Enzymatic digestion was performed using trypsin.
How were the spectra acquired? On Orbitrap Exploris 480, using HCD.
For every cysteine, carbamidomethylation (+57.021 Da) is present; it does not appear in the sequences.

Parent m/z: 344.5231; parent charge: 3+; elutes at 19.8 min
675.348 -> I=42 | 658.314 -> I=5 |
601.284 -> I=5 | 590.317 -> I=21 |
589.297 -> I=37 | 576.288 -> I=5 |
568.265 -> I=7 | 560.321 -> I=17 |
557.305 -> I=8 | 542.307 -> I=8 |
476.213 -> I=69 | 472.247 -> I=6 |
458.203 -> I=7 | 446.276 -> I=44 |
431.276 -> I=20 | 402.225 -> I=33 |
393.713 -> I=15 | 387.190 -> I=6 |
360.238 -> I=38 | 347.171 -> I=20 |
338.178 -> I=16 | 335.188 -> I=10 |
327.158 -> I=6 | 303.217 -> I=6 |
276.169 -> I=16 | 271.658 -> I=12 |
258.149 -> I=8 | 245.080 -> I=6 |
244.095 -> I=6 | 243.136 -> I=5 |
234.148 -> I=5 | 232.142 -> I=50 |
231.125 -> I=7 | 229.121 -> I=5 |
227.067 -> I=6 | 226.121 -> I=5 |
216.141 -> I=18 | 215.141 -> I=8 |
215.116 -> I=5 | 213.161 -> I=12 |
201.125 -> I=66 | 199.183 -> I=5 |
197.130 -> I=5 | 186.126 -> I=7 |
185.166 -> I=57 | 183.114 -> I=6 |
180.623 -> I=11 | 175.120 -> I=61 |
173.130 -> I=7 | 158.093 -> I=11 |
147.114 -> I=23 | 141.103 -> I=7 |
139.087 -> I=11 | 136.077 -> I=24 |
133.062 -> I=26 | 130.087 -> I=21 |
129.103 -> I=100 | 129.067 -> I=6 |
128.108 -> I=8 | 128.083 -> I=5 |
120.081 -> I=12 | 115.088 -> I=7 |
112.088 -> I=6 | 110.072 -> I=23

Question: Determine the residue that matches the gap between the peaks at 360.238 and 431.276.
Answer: The match is alanine (A): gap 71.038, residue mass 71.037.

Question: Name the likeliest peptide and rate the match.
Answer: DLKDEAGKR
Posterior probability: 99%

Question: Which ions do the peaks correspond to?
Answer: {"175.120": "y1", "303.217": "y2", "360.238": "y3", "180.623": "y3^2", "431.276": "y4", "216.141": "y4^2", "560.321": "y5", "675.348": "y6", "338.178": "y6^2", "402.225": "y7^2", "229.121": "b2", "472.247": "b4", "601.284": "b5", "158.093": "y1-NH3", "542.307": "y5-H2O", "271.658": "y5-H2O^2", "658.314": "y6-NH3", "393.713": "y7-NH3^2", "201.125": "a2", "112.088": "imm. R-NH3"}

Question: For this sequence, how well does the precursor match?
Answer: Compared with the calculated m/z (344.5209), the error amounts to +6.5 ppm.